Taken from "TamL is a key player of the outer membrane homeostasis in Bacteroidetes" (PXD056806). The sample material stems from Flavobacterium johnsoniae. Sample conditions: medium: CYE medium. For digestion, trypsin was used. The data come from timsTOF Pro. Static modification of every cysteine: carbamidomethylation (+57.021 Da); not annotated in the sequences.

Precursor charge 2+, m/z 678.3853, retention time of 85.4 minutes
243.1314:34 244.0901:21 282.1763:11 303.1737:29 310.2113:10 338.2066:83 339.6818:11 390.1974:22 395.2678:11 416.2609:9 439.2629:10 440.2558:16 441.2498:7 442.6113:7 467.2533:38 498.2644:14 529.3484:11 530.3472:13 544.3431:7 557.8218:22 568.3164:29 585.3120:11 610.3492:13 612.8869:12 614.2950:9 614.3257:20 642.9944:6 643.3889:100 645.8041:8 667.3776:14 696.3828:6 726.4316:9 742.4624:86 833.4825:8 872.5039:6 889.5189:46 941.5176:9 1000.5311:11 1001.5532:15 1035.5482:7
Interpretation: (pyro)-QILEFVNIIQR (prob. 0.99)
Molecular formula: C63H102N16O17
Theoretical neutral mass: 1354.7609 Da
Measured neutral mass: 1354.756 Da
Fragment ions: y2 at 303.1737, y3 at 416.2609, y4 at 529.3484, y5 at 643.3889, y6 at 742.4624, y7 at 889.5189, b3 at 338.2066, b4 at 467.2533, b5 at 614.3257, y7-NH3 at 872.5039, y8-NH3 at 1001.5532, y9-NH3++ at 557.8218, a3 at 310.2113